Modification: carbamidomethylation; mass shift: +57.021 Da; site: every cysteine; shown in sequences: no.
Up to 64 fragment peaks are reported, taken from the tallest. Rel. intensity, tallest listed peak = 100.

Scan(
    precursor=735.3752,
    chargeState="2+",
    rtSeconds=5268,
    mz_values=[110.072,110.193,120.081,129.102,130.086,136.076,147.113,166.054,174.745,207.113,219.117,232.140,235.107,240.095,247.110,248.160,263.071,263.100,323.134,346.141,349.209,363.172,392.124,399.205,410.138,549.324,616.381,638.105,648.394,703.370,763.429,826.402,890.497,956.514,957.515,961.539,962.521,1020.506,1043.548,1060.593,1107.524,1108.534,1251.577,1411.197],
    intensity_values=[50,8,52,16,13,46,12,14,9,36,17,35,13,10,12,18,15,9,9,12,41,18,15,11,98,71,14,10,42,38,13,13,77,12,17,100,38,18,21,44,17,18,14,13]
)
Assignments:
147.113 → y1 +K
248.160 → y2 +T
349.209 → y3 +T
549.324 → y5 +SL
648.394 → y6 +V
890.497 → y8 +NQ
961.539 → y9 +A
1060.593 → y10 +V
263.100 → b2 +FD
410.138 → b3 +M[Oxidation]
129.102 → y1-H2O
130.086 → y1-NH3
346.141 → b3-CH4SO
392.124 → b3-H2O
235.107 → a2
703.370 → parent-CH4SO²⁺
219.117 → int. M[Oxidation]V-CO
247.110 → int. M[Oxidation]V
263.071 → int. DM[Oxidation]
120.081 → imm F
Ranked matches:
  FDM[Oxidation]VANQVSLTTK: 0.90
Precursor error: +8.6 ppm
Matched intensity: 61%
Bonds covered: 9 of 12
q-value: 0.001
Neutral mass: 1468.736 Da

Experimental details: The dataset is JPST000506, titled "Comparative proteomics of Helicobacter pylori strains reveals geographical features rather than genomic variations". The peptides result from digestion with trypsin.